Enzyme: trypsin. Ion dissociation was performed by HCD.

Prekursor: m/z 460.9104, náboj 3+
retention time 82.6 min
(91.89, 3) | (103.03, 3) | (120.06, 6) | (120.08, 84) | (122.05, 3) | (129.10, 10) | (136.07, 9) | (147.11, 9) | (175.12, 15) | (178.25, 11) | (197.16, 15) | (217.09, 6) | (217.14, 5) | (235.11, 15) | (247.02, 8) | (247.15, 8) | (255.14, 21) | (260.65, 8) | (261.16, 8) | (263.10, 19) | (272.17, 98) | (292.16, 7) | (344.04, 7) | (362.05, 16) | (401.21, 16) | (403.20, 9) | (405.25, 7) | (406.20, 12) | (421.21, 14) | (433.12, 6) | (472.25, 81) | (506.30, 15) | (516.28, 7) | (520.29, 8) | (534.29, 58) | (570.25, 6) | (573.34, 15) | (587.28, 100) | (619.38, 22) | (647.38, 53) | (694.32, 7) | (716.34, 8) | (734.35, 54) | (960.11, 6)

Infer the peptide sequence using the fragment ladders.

Precursor m/z 460.9104 at 3+ works out to 1379.709 Da neutral mass.

Reading from the C-terminal end, the y series starts at water plus a proton (19.018):
y1 175.12: +156.10 = R
y2 272.17: +97.05 = P
y3 401.21: +129.04 = E
y4 472.25: +71.04 = A
y5 587.28: +115.03 = D
y6 734.35: +147.07 = F
Beyond the last y ion, up to the whole peptide (MH+): 646.37 = a stretch of undetermined residues

b-ion series, N-terminus onward, starting at 1.007 (a proton):
b2 292.16: +291.15 = possibly K + Y (order not shown)
b3 421.21: +129.05 = E
b4 534.29: +113.08 = L/I
b5 647.38: +113.09 = L/I

From these steps alone: [gap 291.15]ELLFDAEPR. L is written for L/I.

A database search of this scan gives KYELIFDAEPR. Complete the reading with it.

291.15: KY, 291.158 by calculation
The whole peptide comes to 1379.709 Da, against 1379.709 measured.

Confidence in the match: 0.99
Peaks accounted for:
175.12	y1
272.17	y2
401.21	y3
472.25	y4
587.28	y5
734.35	y6
292.16	b2
421.21	b3
534.29	b4
647.38	b5
255.14	y2-NH3
570.25	y5-NH3
716.34	y6-H2O
403.20	b3-H2O
516.28	b4-H2O
619.38	a5
235.11	int FD-CO
263.10	int FD
406.20	int YEL
120.08	imm(F)
136.07	imm(Y)